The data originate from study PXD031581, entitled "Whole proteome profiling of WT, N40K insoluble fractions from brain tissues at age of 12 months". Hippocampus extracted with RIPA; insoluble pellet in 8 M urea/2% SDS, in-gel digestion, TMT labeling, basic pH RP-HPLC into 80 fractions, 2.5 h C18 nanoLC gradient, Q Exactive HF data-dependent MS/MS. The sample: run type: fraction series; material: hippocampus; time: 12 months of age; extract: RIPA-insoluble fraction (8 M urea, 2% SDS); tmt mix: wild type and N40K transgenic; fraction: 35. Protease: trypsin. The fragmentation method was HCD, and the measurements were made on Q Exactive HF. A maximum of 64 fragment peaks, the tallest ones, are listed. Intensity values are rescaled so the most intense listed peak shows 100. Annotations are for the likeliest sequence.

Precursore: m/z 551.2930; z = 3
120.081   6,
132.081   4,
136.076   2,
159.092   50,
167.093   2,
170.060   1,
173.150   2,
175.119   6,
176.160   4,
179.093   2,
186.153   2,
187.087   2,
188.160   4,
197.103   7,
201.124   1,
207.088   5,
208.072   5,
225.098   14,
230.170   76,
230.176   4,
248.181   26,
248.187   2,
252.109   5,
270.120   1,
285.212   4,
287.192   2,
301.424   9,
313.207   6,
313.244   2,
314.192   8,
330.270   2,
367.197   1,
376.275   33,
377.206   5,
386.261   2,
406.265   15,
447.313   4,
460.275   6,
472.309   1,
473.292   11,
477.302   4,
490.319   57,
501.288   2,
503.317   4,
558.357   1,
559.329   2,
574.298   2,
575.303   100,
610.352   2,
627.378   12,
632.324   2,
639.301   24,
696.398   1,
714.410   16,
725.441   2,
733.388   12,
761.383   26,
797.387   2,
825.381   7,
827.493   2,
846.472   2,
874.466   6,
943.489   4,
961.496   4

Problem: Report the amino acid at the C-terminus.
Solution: Lysine [K].

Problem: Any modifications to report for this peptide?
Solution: Yes, specifically a TMT 6/10/11-plex tag on the N-terminus, oxidation on M1 and a TMT 6/10/11-plex tag on K9.

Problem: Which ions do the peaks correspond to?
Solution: imm F = 120.08 | imm W = 159.09 | cleaved tag = 230.17 | y3(2+) = 314.19 | y1 = 376.28 | b1 = 377.21 | b2-CH4SO = 460.28 | y2-H2O = 472.31 | y2-NH3 = 473.29 | y2 = 490.32 | b3-CH4SO = 575.30 | y3-NH3 = 610.35 | y3 = 627.38 | b3 = 639.30 | y4-H2O = 696.40 | y4 = 714.41 | b4-CH4SO = 761.38 | a4 = 797.39 | b4 = 825.38 | y5 = 827.49 | b5-CH4SO = 874.47 | b6-CH4SO = 961.50

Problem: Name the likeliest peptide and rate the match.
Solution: [TMT6plex]-M[Oxidation]FDWISHNK[TMT6plex], confident, 99%